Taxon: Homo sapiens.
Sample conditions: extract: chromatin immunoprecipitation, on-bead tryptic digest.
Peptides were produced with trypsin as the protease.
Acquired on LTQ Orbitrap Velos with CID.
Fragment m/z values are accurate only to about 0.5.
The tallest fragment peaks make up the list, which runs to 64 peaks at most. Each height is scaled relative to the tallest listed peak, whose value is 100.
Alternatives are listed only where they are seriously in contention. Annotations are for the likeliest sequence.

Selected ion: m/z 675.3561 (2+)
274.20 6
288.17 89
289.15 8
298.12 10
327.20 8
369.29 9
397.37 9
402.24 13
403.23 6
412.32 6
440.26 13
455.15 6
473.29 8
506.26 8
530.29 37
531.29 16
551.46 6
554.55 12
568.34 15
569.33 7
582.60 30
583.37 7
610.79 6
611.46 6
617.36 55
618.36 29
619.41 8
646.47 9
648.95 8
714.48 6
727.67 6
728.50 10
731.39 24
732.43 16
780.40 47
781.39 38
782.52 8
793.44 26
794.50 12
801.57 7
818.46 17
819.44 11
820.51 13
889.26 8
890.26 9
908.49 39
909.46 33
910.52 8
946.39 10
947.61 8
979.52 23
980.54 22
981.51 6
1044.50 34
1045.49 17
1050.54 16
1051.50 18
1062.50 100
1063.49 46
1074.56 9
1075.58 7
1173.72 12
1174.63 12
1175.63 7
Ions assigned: 274.20: y2 +VR; 402.24: y3 +Q; 473.29: y4 +A; 530.29: y5 +G; 617.36: y6 +S; 780.40: y7 +Y; 909.46: y8 +Q(deam); 1051.50: y10 +AA; 298.12: b3 +ALI; 369.29: b4 +A; 440.26: b5 +A; 569.33: b6 +Q(deam); 732.43: b7 +Y; 819.44: b8 +S; 1075.58: b11 +GAQ; 1174.63: b12 +V; 551.46: b6-H2O; 714.48: b7-H2O; 801.57: b8-H2O; 412.32: a5; 531.29: y5+i; 618.36: y6+i; 910.52: y8+i; 1175.63: b12+i
Peptide candidates:
1. ALIAAQ(deam)YSGAQVR with an M+1 precursor [fairly confident, 85%]
Intensity explained: 34%
Backbone bonds with an ion: 10 of 12
Source protein: Elongation factor 1-gamma (EEF1G, P26641)
Organism: Homo sapiens
Order taken from the database: A1-I3